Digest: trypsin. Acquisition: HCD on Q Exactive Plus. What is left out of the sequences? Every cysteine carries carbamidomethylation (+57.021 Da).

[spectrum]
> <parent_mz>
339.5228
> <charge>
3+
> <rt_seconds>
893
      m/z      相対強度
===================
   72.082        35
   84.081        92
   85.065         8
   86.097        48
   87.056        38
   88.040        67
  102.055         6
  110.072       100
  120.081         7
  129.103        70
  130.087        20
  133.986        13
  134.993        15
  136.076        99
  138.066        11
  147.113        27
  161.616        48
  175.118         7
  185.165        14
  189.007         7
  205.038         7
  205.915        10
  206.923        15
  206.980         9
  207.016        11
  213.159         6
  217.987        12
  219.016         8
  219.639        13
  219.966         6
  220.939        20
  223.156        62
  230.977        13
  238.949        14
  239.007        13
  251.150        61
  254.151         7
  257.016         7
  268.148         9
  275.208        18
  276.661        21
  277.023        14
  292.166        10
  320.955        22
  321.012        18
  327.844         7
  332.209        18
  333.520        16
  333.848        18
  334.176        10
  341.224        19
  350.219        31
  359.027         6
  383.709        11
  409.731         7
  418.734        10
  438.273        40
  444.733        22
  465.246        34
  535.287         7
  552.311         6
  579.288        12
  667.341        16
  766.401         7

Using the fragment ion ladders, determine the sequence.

A neutral mass of 1015.547 Da follows from the precursor at m/z 339.5228 with charge 3+.

y ladder as read from the C-terminus, with water plus a proton (19.018) as the base:
y1 147.113: +128.095 = K
y2 275.208: +128.095 = K
y3 438.273: +163.065 = Y
y4 552.311: +114.038 = N
y5 667.341: +115.030 = D
The gap from the last y ion to the whole peptide (MH+) is 349.21, which corresponds to a gap, not read here

b series (read from the N-terminus; start 1.007, a proton):
b2 251.150: +250.143 = a gap (could be H + L/I, in either order)
b3 350.219: +99.069 = V
b4 465.246: +115.027 = D
b5 579.288: +114.042 = N
MH+ - H2O - last b ion: 419.26 = a gap, not read here

Reading, N- to C-terminus: <250.143>VDNYKK (unresolved stretches are given as masses).

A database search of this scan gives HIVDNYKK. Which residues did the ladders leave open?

- HI: calculated 250.143, observed 250.143
Total: 1015.545 Da calculated, 1015.547 Da from the precursor.

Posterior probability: 99%
Matched peaks: y1 147.113 | y2 275.208 | y3 438.273 | y3++ 219.639 | y4 552.311 | y4++ 276.661 | y5 667.341 | y5++ 334.176 | y6++ 383.709 | b2 251.150 | b3 350.219 | b4 465.246 | b5 579.288 | y1-H2O 129.103 | y1-NH3 130.087 | y4-NH3 535.287 | y4-NH3++ 268.148 | b3-H2O 332.209 | a2 223.156 | precursor-H2O+++ 333.520 | precursor-NH3+++ 333.848 | int. IV-CO 185.165 | int. IV 213.159 | int. YK 292.166 | imm. V 72.082 | imm. K-NH3 84.081 | imm. L/I 86.097 | imm. N 87.056 | imm. D 88.040 | imm. H 110.072 | imm. Y 136.076